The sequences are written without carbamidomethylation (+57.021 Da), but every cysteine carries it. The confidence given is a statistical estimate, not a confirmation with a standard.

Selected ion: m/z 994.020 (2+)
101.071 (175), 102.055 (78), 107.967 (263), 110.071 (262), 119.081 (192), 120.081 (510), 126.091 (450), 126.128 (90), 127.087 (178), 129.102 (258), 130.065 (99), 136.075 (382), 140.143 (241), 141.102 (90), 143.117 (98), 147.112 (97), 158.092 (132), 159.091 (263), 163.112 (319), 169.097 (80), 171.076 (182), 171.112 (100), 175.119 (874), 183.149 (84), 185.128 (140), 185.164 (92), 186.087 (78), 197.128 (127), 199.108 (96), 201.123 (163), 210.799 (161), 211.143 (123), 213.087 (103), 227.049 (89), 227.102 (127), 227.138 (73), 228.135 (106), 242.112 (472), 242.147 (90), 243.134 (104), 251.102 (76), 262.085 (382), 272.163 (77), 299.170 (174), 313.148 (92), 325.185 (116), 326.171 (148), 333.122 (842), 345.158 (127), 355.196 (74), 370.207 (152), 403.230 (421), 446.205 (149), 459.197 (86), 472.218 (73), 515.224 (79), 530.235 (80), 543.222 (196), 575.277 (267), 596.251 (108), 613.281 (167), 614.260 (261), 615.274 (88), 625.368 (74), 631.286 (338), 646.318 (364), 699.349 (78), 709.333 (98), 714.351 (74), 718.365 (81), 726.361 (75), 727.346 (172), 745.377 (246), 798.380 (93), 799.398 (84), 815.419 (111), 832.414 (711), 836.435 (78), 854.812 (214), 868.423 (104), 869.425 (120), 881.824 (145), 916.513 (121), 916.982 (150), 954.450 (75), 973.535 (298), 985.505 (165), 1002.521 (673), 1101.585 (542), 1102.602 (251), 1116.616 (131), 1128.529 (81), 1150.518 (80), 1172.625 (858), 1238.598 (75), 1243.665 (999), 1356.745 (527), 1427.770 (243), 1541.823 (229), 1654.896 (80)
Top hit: TCALNALAAVK(ac)SVAGDLDR (confident)
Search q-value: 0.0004
Source protein: Endoribonuclease L-PSP/chorismate mutase-like domain-containing protein (SCO3575, Q9XA38)
Organism: Streptomyces coelicolor
Fragment assignments:
- imm(K(ac)-NH3), 126.091
- imm(K(ac)), 143.117
- y1-NH3, 158.092
- int(AV), 171.112
- y1, 175.119
- int(AL), 185.128
- int(NA), 186.087
- int(LN), 228.135
- int(AAV), 242.147
- b2, 262.085
- int(ALN), 299.170
- b3, 333.122
- int(CAL), 345.158
- int(ALNA), 370.207
- y3, 403.230
- b4, 446.205
- int(CALN), 459.197
- b5-NH3, 543.222
- y5, 575.277
- b6-H2O, 613.281
- b6-NH3, 614.260
- b6, 631.286
- y6, 646.318
- b7-H2O, 726.361
- b7-NH3, 727.346
- y7, 745.377
- b8-NH3, 798.380
- y8, 832.414
- b9-H2O, 868.423
- b9-NH3, 869.425
- b10, 985.505
- y9, 1002.521
- y10, 1101.585
- y11, 1172.625
- y12, 1243.665
- y13, 1356.745
- y14, 1427.770
- y15, 1541.823
- y16, 1654.896

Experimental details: Taxonomy: Streptomyces coelicolor. Recorded for this sample: strain: M145; material: mycelium cells; medium: TSB with 50 mM glucose; time: log phase, 2 days. Digest: trypsin. Precursors were fragmented using HCD; instrument: Q Exactive HF-X.